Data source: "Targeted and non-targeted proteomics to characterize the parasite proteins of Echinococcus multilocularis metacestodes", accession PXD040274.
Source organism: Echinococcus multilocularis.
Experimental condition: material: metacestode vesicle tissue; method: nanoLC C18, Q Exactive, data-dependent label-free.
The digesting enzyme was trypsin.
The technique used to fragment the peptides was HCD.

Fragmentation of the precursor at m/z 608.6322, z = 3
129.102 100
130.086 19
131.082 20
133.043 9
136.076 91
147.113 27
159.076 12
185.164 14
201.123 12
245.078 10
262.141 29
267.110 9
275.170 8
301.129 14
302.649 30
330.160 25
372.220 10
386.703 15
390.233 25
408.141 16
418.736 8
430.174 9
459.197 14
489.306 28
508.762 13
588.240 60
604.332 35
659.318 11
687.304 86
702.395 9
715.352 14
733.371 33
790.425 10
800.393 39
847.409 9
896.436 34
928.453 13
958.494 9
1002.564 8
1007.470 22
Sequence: SAYHEVLQYEDVKDK, 99%
Elemental formula: C81H122N20O28; Bonds covered: 12 of 14; Order not fixed by the main ion series: S1-A2, Y3-H4
Labelled peaks:
y1-H2O 129.102
y1-NH3 130.086
a2 131.082
immonium Y 136.076
y1 147.113
b2 159.076
int ED 245.078
y2 262.141
int HE 267.110
int YH 301.129
y3-H2O 372.220
y3 390.233
int YED 408.141
int YHE 430.174
b4 459.197
y4 489.306
b5 588.240
y5 604.332
a6 659.318
b6 687.304
y6-H2O 715.352
y6 733.371
b7 800.393
y7 896.436
b8 928.453
y8-NH3 1007.470